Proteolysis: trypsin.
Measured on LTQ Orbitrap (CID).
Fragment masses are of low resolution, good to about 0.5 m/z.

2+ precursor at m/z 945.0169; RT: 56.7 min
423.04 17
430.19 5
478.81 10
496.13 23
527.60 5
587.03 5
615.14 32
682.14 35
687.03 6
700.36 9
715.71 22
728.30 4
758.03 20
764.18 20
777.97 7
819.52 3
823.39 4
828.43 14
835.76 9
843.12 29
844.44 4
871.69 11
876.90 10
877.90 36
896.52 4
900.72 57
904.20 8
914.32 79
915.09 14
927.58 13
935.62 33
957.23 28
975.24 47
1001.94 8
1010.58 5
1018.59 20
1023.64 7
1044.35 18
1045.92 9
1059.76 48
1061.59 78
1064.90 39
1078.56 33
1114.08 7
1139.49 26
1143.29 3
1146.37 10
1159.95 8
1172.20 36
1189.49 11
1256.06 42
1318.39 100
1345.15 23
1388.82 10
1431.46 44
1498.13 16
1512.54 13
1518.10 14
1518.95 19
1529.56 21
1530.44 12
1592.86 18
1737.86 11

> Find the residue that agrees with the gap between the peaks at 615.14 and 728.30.
They sit 113.16 apart, and that matches leucine or isoleucine (L/I) (residue mass 113.08).

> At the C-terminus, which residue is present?
K, that is, lysine.

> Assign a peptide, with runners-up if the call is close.
1. GEALSIEQFADLANALVK	very high, 99%

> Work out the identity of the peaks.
{"615.14": "y6", "682.14": "b7-H2O", "700.36": "b7", "728.30": "y7", "828.43": "b8", "843.12": "y8", "896.52": "y9-H2O", "914.32": "y9", "935.62": "precursor-H2O++", "957.23": "b9-H2O", "975.24": "b9", "1044.35": "y10-NH3", "1061.59": "y10", "1143.29": "b11-H2O", "1189.49": "y11", "1318.39": "y12", "1431.46": "y13", "1512.54": "b15-H2O"}

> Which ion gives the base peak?
The ion observed at m/z 1318.39 is y12. It represents the last 12 residues (EQFADLANALVK), charge 1+.

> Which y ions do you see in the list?
y6, y7, y8, y9, y10, y11, y12 and y13.

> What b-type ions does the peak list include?
b7, b8 and b9.